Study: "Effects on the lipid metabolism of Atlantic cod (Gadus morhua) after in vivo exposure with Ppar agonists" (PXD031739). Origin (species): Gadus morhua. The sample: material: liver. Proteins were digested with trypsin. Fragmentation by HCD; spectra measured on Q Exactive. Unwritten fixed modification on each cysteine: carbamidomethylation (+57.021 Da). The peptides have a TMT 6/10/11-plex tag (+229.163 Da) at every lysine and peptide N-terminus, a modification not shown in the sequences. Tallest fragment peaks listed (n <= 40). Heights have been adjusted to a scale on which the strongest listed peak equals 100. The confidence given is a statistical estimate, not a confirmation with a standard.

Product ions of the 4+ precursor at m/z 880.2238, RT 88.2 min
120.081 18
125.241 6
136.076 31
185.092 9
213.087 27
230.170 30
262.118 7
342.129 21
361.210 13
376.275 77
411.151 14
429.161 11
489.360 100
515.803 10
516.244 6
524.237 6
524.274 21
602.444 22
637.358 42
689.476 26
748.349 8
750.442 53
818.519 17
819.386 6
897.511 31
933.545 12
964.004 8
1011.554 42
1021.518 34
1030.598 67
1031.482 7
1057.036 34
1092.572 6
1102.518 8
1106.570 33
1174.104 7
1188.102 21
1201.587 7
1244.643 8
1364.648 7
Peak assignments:
376.28: y1 +K
489.36: y2 +L
602.44: y3 +L
689.48: y4 +S
818.52: y5 +E
933.55: y6 +D
1030.60: y7 +P
515.80: y7 2+
361.21: b1 +M
524.27: b2 +Y
637.36: b3 +L
750.44: b4 +L
897.51: b5 +F
1011.55: b6 +N
964.00: b11 2+
1021.52: b12 2+ +D
1057.04: b13 2+ +A
1106.57: b14 2+ +V
1188.10: b15 2+ +Y
1244.64: b16 2+ +L
185.09: internal PD-CO
213.09: internal PD
262.12: internal FN
342.13: internal PDE
429.16: internal PDES
748.35: internal CKDD
1031.48: internal PWCKDD
120.08: imm(F)
136.08: imm(Y)
230.17: whole tag
Matches:
- MYLLFNPWCKDDAVYLPDESLLK [0.99]
Modifications: only the fixed ones
Theoretical neutral mass: 3516.8646 Da
Precursor error: +0.4 ppm
Share of listed intensity explained: 92%
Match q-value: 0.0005
Order taken from the database: P7-D11